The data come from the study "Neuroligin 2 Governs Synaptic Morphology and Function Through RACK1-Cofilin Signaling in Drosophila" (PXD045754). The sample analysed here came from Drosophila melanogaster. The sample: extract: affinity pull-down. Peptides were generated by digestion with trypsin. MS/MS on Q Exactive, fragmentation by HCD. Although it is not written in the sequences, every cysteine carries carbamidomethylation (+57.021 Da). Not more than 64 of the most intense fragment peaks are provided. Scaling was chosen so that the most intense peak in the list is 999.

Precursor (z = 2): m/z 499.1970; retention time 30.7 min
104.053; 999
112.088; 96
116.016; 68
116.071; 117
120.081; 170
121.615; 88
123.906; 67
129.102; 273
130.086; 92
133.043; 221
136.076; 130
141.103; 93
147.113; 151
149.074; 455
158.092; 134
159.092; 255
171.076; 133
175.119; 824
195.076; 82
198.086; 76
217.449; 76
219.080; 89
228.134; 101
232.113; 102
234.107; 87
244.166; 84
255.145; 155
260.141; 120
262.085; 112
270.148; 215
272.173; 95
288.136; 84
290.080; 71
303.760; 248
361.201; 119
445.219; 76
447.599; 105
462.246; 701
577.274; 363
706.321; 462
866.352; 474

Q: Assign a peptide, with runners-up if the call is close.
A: MCEDTWR - 99%

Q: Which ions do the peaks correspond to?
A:
- 104.053: imm. M
- 112.088: imm. R-NH3
- 133.043: imm. C(cam)
- 158.092: y1-NH3
- 159.092: imm. W
- 175.119: y1
- 260.141: int. TW-CO
- 262.085: int. CE-CO
- 288.136: int. TW
- 290.080: int. CE
- 361.201: y2
- 445.219: y3-NH3
- 462.246: y3
- 577.274: y4
- 706.321: y5
- 866.352: y6

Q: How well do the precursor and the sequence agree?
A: That is an error of +0.1 ppm, since the calculated m/z is 499.1969.

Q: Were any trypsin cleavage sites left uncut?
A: No missed cleavages.